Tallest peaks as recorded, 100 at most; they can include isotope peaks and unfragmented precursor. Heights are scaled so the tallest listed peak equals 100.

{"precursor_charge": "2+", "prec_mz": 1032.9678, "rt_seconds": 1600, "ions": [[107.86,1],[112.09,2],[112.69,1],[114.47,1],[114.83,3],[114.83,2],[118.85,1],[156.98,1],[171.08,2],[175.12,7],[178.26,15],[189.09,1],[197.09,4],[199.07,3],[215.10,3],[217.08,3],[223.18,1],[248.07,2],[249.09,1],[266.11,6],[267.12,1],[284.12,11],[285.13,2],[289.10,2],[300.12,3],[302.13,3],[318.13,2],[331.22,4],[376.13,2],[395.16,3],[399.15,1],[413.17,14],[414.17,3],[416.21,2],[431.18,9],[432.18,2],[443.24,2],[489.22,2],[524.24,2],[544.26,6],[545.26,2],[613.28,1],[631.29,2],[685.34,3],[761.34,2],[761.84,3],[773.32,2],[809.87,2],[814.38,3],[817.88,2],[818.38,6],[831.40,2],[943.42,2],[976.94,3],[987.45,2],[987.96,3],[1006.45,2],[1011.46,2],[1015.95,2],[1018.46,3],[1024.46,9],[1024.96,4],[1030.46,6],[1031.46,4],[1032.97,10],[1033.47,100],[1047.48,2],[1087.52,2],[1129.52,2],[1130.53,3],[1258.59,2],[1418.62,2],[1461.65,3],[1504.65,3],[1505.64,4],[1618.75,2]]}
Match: [+42.0106]-ATSELSC[+57.0215]QVSEENQERR
Match confidence: very strong
Other candidates: n/a
Modifications: acetylation on the N-terminus and carbamidomethylation on C7
Theoretical neutral mass: 2063.9178 Da
Explained intensity: 50%
Cleavages seen: 9 of 16
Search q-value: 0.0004
Precursor neutral mass: 2063.921 Da
Peaks accounted for: 112.09 -> imm R-NH3; 171.08 -> internal TS-H2O; 175.12 -> y1; 189.09 -> internal TS; 197.09 -> b2-H2O; 199.07 -> internal SE-H2O; 215.10 -> b2; 217.08 -> internal SE; 248.07 -> internal SC[+57.0215]; 284.12 -> b3-H2O; 285.13 -> b3-H2O+i; 289.10 -> internal C[+57.0215]Q; 300.12 -> internal TSE-H2O; 302.13 -> b3; 318.13 -> internal TSE; 331.22 -> y2; 376.13 -> internal SC[+57.0215]Q; 413.17 -> b4-H2O; 414.17 -> b4-H2O+i; 431.18 -> b4; 432.18 -> b4+i; 443.24 -> y3-NH3; 489.22 -> internal LSC[+57.0215]Q; 524.24 -> y8^2; 544.26 -> b5; 545.26 -> b5+i; 613.28 -> b6-H2O; 631.29 -> b6; 685.34 -> y5-NH3; 761.34 -> y12^2; 761.84 -> y12^2+i; 814.38 -> y6-NH3; 817.88 -> y13^2; 831.40 -> y6; 943.42 -> y7-NH3; 1018.46 -> b9; 1024.46 -> parent-NH3^2; 1024.96 -> parent-NH3^2+i; 1030.46 -> y8-NH3; 1031.46 -> y8-NH3+i; 1032.97 -> parent^2; 1047.48 -> y8; 1129.52 -> y9-NH3; 1130.53 -> y9-NH3+i; 1504.65 -> y12-NH3; 1505.64 -> y12-NH3+i

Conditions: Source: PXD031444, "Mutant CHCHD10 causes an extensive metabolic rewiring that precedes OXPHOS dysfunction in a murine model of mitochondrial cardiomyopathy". organism=Mus musculus. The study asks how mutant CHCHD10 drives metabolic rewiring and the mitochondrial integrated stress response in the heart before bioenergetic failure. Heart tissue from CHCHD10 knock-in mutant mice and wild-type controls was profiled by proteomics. The proteins underwent trypsin digestion. Spectra were recorded on Orbitrap Fusion Lumos using HCD fragmentation.